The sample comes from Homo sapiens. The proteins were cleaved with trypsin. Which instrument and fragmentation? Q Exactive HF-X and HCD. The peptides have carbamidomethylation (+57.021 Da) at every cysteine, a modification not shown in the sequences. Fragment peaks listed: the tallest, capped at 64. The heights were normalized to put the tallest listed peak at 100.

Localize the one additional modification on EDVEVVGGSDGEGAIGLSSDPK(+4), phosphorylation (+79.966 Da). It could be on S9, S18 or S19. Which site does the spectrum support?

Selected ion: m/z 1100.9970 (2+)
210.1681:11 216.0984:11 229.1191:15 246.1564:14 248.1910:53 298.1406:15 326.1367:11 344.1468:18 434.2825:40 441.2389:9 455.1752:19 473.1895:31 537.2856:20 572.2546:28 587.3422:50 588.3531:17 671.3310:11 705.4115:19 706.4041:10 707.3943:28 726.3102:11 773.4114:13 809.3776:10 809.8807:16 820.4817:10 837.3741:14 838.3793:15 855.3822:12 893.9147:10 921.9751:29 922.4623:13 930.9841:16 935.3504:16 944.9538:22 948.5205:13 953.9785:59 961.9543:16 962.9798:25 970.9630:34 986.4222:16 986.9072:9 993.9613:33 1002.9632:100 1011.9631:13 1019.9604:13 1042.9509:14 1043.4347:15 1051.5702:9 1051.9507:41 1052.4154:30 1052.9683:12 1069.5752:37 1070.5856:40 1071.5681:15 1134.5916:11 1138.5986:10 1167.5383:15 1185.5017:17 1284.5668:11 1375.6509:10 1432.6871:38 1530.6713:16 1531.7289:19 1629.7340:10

Supporting ion data: y5 at 537.2856, y7 at 707.3943 and y10 at 948.5205. Fit: S9, not S18. S9, not S19, is consistent with y5 at 537.2856, y7 at 707.3943 and y10 at 948.5205. Site: S9. Peptide: EDVEVVGGS(ph)DGEGAIGLSSDPK(+4).

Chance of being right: 99%
Ions assigned: {"y2": 248.1910, "y16-H3PO4": 1432.6871, "b4": 473.1895, "b5": 572.2546, "y7": 707.3943, "y5": 537.2856, "y17-H3PO4": 1531.7289, "b4-H2O": 455.1752, "b3": 344.1468, "y16": 1530.6713, "y10": 948.5205, "b3-H2O": 326.1367, "b6": 671.3310, "y12": 1134.5916, "y15-H3PO4": 1375.6509, "y8": 820.4817, "y17": 1629.7340}